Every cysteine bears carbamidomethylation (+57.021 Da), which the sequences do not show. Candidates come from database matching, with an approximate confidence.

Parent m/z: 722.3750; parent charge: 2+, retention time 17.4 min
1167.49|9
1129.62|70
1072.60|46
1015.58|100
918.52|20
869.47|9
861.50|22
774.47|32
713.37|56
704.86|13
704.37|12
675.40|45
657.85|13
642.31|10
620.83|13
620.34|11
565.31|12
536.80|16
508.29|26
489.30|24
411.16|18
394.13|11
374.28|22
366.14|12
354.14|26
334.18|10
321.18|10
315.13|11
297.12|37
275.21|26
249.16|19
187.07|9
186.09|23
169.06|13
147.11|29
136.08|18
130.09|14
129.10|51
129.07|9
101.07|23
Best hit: EGQGGPGSVSVDVKK, 99%
Modifications: none | Chemical formula: C60H102N18O23 | Calculated mass: 1442.7365 Da | Mass error: -0.7 ppm | Bonds covered: 13 of 14 | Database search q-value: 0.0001 | Protein match: Synemin (SYNM, O15061) | Residues: 974-988 | Organism: Homo sapiens | Observed mass: 1442.735 Da
Identified fragments: [(147.11, "y(1) +K"), (275.21, "y(2) +K"), (374.28, "y(3) +V"), (489.30, "y(4) +D"), (675.40, "y(6) +SV"), (774.47, "y(7) +V"), (861.50, "y(8) +S"), (918.52, "y(9) +G"), (1015.58, "y(10) +P"), (508.29, "y(10) 2+"), (1072.60, "y(11) +G"), (536.80, "y(11) 2+"), (1129.62, "y(12) +G"), (565.31, "y(12) 2+"), (657.85, "y(14) 2+ +GQ"), (187.07, "b(2) +EG"), (315.13, "b(3) +Q"), (129.10, "y(1)-H2O"), (130.09, "y(1)-NH3"), (620.34, "y(13)-H2O 2+"), (620.83, "y(13)-NH3 2+"), (169.06, "b(2)-H2O"), (297.12, "b(3)-H2O"), (354.14, "b(4)-H2O"), (411.16, "b(5)-H2O"), (713.37, "p-H2O 2+"), (186.09, "internal-GQ"), (101.07, "immonium Q")]

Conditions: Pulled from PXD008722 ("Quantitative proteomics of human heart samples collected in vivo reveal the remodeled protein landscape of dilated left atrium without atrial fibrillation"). Sample source (organism): Homo sapiens. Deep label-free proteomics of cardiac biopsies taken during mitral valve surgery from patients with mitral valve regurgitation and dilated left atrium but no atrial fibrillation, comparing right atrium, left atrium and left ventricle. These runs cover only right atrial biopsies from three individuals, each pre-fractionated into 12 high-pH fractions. Proteins were subjected to digestion with trypsin. Note that the data were acquired on Q Exactive with HCD fragmentation.